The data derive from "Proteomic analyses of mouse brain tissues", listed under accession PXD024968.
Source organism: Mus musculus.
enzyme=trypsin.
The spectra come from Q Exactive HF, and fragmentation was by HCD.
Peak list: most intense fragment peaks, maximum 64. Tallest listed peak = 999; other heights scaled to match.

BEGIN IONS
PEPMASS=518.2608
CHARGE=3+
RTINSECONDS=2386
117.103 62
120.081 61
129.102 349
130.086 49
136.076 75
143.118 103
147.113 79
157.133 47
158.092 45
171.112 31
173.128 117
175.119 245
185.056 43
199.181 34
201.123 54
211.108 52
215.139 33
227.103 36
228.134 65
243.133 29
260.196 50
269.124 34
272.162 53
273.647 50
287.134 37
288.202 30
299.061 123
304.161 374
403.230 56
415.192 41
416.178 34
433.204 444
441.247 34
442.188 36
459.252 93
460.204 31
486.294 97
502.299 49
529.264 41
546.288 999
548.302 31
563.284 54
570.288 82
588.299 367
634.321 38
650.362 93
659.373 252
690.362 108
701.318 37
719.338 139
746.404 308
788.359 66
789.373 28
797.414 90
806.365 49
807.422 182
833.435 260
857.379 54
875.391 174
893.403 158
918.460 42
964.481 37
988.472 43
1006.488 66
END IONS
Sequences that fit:
* DDGGSKITNYVVER [0.90]
Mods: none
Formula: C65H105N19O25
Theoretical neutral mass: 1551.7529 Da
Precursor mass error: +4.9 ppm
Bonds covered: 4 of 13
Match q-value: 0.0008
Organism: Mus musculus
Neutral mass: 1551.761 Da
Labelled peaks: 136.076 is imm. Y, 158.092 is y1-NH3, 175.119 is y1, 287.134 is y2-NH3, 304.161 is y2, 403.230 is y3, 502.299 is y4